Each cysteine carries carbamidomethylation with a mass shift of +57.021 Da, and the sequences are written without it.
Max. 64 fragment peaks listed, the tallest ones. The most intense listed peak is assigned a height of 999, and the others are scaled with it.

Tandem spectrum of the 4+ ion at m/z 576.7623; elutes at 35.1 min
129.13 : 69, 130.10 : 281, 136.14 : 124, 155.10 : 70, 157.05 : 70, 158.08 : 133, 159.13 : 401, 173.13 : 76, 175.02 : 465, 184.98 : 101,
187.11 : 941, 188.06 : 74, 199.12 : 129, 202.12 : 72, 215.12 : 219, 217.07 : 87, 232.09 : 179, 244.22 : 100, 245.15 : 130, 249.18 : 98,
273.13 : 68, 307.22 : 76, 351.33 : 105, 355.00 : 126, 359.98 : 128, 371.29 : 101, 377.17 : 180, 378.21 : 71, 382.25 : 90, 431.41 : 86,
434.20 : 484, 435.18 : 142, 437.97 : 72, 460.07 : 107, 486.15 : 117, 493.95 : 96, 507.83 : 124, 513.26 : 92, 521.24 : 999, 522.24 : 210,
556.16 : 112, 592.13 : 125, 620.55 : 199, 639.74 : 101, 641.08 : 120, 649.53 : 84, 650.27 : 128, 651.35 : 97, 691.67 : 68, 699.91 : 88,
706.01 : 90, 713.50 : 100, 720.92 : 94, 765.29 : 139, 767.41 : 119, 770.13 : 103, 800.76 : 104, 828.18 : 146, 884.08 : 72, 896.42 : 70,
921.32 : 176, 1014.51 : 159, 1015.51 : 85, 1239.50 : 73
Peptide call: TIYEHDRVPAGWNDESGSDR
Match probability: 99%
Mods: none
Calculated mass: 2303.0203 Da
Mass error: -0.1 ppm
Matched intensity: 58%
Bond coverage: 12 of 19
Protein: Fatty acid synthase (MSMEI_4637, I7GCU8)
Taxon: Mycolicibacterium smegmatis
Order taken from the database: T1-I2, E4-V8, P9-A10, S18-D19
Interpreted peaks: imm(Y) at 136.14 | y1-H2O at 157.05 | y1-NH3 at 158.08 | imm(W) at 159.13 | y1 at 175.02 | a2 at 187.11 | b2 at 215.12 | y2-NH3 at 273.13 | y3 at 377.17 | b3 at 378.21 | y4 at 434.20 | y4 isotope at 435.18 | b8^2 at 507.83 | y5 at 521.24 | y5 isotope at 522.24 | b10^2 at 592.13 | b11^2 at 620.55 | y6 at 650.27 | b12^2 at 713.50 | y7 at 765.29 | b14^2 at 828.18 | b8 at 1014.51 | b8 isotope at 1015.51 | b11 at 1239.50

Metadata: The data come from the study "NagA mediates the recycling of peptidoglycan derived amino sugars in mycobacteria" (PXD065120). In terms of species, the sample is from Mycolicibacterium smegmatis. Conditions of this sample: material: whole cells; medium: Middlebrook 7H9; time: mid-exponential phase (OD600 0.8); genotype: nagA deletion mutant. The protease used was trypsin. Acquisition was done on Orbitrap Fusion. Fragment tolerance: 0.5 m/z.